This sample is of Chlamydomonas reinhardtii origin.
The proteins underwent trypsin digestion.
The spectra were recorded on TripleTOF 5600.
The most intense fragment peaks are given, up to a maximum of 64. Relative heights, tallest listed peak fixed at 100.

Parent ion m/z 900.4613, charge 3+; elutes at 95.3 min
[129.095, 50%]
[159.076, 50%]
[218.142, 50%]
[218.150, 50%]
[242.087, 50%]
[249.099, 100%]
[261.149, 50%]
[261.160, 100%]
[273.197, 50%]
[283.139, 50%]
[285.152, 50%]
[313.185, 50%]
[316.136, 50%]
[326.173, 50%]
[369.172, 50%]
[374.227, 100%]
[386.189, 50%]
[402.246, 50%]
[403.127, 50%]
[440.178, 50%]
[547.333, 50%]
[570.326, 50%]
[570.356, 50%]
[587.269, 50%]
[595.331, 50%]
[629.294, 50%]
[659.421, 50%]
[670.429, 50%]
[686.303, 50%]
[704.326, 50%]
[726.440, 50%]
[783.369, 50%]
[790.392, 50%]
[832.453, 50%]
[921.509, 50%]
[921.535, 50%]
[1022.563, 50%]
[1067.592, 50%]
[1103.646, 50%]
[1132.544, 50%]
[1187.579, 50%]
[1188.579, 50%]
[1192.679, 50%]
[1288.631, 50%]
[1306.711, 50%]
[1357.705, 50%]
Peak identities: 249.099 b2+ | 261.160 y3+ | 587.269 b6-H2O+ | 659.421 y7+ | 704.326 b7+ | 832.453 y17-NH3++ | 921.509 y9+ | 1022.563 y10+ | 1187.579 b12-H2O+ | 1188.579 b12-NH3+ | 1192.679 y12+ | 1288.631 b13-H2O+ | 1306.711 y13+
Best hit: (pyro)-QHPGTTVVTDSVTSNGLTDFITALGGK - good
Cleavages seen: 8 of 26
Protein match: phosphoglucomutase (alpha-D-glucose-1,6-bisphosphate-dependent) (CHLRE_03g144707v5, A0A2K3DV69)
Protein positions: 483-509
Protein's organism: Chlamydomonas reinhardtii